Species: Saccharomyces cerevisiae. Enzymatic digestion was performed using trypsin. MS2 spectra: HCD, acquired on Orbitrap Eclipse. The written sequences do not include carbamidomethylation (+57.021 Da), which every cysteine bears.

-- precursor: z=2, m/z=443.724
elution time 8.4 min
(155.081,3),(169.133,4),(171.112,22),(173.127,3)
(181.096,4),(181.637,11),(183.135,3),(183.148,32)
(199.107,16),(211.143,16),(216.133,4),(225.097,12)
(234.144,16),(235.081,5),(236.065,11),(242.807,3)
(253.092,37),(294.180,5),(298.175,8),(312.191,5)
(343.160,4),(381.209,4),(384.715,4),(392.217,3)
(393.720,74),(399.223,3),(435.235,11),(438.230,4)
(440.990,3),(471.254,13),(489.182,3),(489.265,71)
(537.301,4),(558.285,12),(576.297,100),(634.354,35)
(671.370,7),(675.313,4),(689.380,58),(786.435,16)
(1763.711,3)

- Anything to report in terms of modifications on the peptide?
  No reportable modification.

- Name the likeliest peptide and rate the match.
  DHPVGSFK - almost certain

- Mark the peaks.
  225.097: a2
235.081: b2-H2O
253.092: b2
294.180: y2
381.209: y3
438.230: y4
537.301: y5
634.354: y6

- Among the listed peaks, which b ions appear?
  b2.

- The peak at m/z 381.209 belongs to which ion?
  At m/z 381.209: y3, corresponding to the last 3 residues (SFK), charge 1+.

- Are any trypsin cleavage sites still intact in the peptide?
  No missed cleavages.

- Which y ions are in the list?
  y2, y3, y4, y5 and y6.